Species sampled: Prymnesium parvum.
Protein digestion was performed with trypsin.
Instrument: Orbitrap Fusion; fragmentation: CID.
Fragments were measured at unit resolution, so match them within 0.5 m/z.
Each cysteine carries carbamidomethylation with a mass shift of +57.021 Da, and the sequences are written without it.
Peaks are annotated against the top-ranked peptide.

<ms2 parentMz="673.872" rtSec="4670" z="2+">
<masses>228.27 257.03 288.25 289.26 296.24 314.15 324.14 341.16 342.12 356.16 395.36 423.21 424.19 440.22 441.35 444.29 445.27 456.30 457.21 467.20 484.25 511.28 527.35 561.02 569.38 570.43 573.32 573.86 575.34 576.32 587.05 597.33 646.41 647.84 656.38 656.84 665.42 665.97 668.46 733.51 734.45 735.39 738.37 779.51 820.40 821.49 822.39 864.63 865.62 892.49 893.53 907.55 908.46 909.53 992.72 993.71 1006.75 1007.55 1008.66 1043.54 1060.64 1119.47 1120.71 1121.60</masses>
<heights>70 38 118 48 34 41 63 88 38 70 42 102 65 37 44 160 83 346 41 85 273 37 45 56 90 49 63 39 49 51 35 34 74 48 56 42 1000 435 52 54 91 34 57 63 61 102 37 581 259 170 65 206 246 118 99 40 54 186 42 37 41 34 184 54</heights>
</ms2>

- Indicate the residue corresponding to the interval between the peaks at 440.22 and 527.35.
  Observed difference: 87.13. Matching residue: serine (S). Residue mass: 87.03.

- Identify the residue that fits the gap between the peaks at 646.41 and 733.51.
  A difference of 87.10 is observed; it matches serine (S), residue mass 87.03.

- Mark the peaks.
  288.25 = y2+ +LR | 444.29 = y4+ +GV | 575.34 = y5+ +M | 646.41 = y6+ +A | 733.51 = y7+ +S | 820.40 = y8+ +S | 907.55 = y9+ +S | 228.27 = b2+ +QV | 341.16 = b3+ +I | 440.22 = b4+ +V | 527.35 = b5+ +S | 324.14 = b3-NH3+ | 423.21 = b4-NH3+ | 597.33 = b6-NH3+

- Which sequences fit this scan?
  QVIVSSSAMGVLR
Match confidence: 99%

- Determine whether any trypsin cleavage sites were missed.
  Missed cleavages: none.